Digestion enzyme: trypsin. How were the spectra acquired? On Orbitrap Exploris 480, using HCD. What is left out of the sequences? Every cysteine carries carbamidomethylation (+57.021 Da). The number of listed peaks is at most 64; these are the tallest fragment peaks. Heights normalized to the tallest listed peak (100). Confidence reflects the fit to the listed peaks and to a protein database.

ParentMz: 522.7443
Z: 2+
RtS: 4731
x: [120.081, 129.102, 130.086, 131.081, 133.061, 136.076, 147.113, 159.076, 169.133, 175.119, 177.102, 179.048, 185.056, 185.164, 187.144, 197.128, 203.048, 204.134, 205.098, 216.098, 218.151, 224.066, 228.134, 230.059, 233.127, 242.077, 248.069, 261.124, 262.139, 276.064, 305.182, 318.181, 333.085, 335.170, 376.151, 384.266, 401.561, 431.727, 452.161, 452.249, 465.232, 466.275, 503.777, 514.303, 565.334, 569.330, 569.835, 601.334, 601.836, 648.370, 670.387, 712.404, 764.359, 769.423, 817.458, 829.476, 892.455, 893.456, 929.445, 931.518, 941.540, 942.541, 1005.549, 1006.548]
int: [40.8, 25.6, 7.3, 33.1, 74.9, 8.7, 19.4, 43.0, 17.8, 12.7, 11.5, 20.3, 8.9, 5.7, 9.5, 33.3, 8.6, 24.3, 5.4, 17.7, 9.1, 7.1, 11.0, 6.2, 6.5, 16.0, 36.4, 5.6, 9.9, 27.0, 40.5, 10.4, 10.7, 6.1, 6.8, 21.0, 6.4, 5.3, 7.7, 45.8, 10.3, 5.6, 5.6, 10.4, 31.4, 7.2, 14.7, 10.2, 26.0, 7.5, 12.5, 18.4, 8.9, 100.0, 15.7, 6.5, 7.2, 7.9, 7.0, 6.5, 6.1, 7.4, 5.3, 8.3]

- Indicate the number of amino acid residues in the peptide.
  It has 9 residues.

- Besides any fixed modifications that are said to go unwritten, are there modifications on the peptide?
  Yes (deamidation on N1).

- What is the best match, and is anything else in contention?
  N(deam)CGFIFTGK, 99%

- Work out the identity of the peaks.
  y7 at 769.423, y4 at 452.249, Imm-F at 120.081, y3 at 305.182, a2 at 248.069, y5 at 565.334, b2 at 276.064, y1-H2O at 129.102, y2 at 204.134, y1 at 147.113, y6 at 712.404, b3 at 333.085, int GFI at 318.181, y8²⁺ at 465.232, y1-NH3 at 130.086

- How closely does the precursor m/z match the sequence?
  With a calculated m/z of 522.7446, the error comes to -0.5 ppm.

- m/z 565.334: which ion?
  m/z 565.334, ion y5, the last 5 residues (IFTGK), charge 1+.